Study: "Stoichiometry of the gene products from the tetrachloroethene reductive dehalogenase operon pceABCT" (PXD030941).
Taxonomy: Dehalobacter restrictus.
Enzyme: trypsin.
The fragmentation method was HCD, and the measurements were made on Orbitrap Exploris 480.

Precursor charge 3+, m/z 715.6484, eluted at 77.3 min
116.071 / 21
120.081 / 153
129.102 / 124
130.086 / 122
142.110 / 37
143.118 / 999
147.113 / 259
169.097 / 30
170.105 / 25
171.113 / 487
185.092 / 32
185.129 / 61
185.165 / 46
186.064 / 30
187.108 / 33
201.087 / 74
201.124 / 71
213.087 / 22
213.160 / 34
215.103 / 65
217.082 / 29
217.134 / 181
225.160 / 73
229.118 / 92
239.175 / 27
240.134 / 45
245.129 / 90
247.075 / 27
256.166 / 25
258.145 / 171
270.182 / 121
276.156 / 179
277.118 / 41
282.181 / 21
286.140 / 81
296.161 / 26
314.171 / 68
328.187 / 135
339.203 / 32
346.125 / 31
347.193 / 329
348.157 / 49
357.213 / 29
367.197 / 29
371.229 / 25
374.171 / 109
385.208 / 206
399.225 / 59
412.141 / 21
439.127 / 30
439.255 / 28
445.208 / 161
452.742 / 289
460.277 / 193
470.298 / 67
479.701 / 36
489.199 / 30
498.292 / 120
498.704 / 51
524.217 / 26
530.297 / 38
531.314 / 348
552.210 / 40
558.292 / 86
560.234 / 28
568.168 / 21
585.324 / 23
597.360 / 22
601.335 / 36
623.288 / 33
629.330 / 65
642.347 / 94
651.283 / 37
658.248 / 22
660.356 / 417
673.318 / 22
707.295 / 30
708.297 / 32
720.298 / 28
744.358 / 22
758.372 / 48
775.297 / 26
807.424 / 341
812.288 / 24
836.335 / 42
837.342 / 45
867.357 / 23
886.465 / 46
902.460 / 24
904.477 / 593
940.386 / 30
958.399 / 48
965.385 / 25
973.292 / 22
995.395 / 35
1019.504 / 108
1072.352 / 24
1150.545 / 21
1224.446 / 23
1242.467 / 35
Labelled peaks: y1 +K = 147.113 | y2 +E = 276.156 | y3 +A = 347.193 | y4 +L = 460.277 | y5 +A = 531.314 | y6 +E = 660.356 | y7 +F = 807.424 | y8 +P = 904.477 | y8^2 = 452.742 | y9 +D = 1019.504 | y10 +M = 1150.545 | b2 +GL = 171.113 | b3 +V = 270.182 | b4 +D = 385.208 | b5 +L = 498.292 | b6 +V = 597.360 | b9 +SE(fe)E = 995.395 | y1-H2O = 129.102 | y1-NH3 = 130.086 | y2-H2O = 258.145 | y6-H2O = 642.347 | y8-H2O = 886.465 | b4-H2O = 367.197 | a2 = 143.118 | a4 = 357.213 | a5 = 470.298 | internal VS-H2O = 169.097 | internal DP-CO = 185.092 | internal AL = 185.129 | internal LV-CO = 185.165 | internal VS = 187.108 | internal EA = 201.087 | internal DL-CO = 201.124 | internal DP = 213.087 | internal LV = 213.160 | internal VD = 215.103 | internal PF-CO = 217.134 | internal DL = 229.118 | internal PF = 245.129 | internal MD = 247.075 | internal ALA = 256.166 | internal FE = 277.118 | internal EAL-H2O = 296.161 | internal EAL = 314.171 | internal LVD = 328.187 | internal FEA = 348.157 | internal PFE = 374.171 | internal PFEA = 445.208 | internal DPFE = 489.199 | internal PFEAL = 558.292 | internal PFEALA = 629.330 | imm F = 120.081
Interpretation: GLVDLVSEEMDPFEALAEK, carrying an iron(III) ion in place of three protons (+52.911 Da) at an undetermined site, 90%
Protein: 2-hydroxyacyl-CoA dehydratase (GQ588_12615, A0A857DJ96); Protein positions: 275-293; Species: Dehalobacter restrictus; Observed mass: 2143.923 Da